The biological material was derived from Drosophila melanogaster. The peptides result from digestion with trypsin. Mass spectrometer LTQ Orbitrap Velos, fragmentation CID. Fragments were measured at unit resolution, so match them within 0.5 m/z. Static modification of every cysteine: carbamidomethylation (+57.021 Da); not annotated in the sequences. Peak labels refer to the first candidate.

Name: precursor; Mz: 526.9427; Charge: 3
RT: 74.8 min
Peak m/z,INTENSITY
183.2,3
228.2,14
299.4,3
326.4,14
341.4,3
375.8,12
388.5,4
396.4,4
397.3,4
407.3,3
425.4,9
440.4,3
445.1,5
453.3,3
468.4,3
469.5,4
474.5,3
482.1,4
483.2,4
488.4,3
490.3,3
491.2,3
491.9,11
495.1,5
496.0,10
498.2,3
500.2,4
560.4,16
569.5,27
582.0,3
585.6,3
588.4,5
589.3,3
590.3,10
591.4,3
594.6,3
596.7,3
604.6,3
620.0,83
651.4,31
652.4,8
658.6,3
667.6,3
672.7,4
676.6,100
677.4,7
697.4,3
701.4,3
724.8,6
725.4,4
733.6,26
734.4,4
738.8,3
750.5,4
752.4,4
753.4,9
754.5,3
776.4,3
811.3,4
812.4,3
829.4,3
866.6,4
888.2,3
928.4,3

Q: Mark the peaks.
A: 425.4: y3, 651.4: y5, 326.4: y5 2+, 750.5: y6, 375.8: y6 2+, 440.4: y7 2+, 569.5: y9 2+, 620.0: y10 2+, 676.6: y11 2+, 733.6: y12 2+, 228.2: b2, 341.4: b3, 829.4: b7, 928.4: b8, 496.0: y8-H2O 2+, 560.4: y9-H2O 2+, 652.4: y5 isotope

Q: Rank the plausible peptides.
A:
1) LNITEEEVPEHIR (prob. 0.99)

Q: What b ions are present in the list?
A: b2, b3, b7 and b8.

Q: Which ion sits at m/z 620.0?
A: m/z 620.0 is identified as y10 2+, representing the last 10 residues (TEEEVPEHIR), charge 2+.

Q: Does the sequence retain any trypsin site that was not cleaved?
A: No.